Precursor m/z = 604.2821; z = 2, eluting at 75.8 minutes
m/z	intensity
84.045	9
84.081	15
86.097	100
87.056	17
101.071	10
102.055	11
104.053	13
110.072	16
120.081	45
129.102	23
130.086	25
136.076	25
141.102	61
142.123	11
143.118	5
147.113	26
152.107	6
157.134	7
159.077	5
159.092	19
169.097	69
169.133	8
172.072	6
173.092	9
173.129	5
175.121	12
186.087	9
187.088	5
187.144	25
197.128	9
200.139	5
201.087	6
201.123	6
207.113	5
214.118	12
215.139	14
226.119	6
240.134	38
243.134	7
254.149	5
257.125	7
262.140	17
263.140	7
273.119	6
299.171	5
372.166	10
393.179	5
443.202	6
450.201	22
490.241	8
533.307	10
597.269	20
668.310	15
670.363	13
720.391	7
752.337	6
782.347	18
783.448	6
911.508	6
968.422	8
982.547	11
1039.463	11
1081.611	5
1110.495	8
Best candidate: PAAWNAFGMDK - secure
Modifications: none
Matched intensity: 53%
Backbone bonds with an ion: 10 of 10
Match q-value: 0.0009
Measured neutral mass: 1206.550 Da
Explained peaks: imm. K-NH3 = 84.081, imm. N = 87.056, imm. M = 104.053, imm. F = 120.081, y1-H2O = 129.102, y1-NH3 = 130.086, a2 = 141.102, y1 = 147.113, imm. W = 159.092, b2 = 169.097, internal NA = 186.087, b3 = 240.134, y2 = 262.140, internal AWN = 372.166, y3 = 393.179, internal AAWN = 443.202, y4 = 450.201, y5 = 597.269, y6 = 668.310, y7 = 782.347, y8 = 968.422, y9 = 1039.463, y10 = 1110.495

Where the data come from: Experimental condition: organism: human gut metagenome; material: feces. The digestion used trypsin. The instrument was Q Exactive HF.